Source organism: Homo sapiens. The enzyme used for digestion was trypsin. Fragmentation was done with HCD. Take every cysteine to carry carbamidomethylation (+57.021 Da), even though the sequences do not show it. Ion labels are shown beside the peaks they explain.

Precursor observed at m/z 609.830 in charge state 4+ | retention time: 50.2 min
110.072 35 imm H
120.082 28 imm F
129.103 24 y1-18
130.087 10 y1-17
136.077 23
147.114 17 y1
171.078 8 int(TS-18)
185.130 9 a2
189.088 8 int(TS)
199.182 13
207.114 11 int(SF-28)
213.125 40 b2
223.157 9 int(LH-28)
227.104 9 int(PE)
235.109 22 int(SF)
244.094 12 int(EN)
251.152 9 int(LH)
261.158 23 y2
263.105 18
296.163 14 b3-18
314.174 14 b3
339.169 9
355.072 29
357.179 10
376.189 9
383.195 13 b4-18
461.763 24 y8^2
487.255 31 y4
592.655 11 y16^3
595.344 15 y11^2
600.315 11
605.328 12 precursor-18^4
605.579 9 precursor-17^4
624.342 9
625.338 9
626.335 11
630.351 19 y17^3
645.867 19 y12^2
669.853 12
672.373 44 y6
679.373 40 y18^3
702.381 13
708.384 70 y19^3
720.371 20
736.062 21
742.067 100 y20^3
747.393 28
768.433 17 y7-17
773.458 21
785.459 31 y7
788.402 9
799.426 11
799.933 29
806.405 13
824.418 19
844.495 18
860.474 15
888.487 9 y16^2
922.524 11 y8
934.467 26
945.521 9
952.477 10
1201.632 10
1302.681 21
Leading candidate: [+42.0106]-GITSFLVDRDTPGLHIGKPENK, confident
Modifications: acetylation on the N-terminus
Chemical formula: C108H174N30O34
Monoisotopic mass: 2435.2809 Da
Matched intensity: 63%
Bond coverage: 13 of 21
Source protein: Short/branched chain specific acyl-CoA dehydrogenase, mitochondrial (ACADSB, P45954)
Location: 231-252
Taxon: Homo sapiens
Precursor neutral mass: 2435.291 Da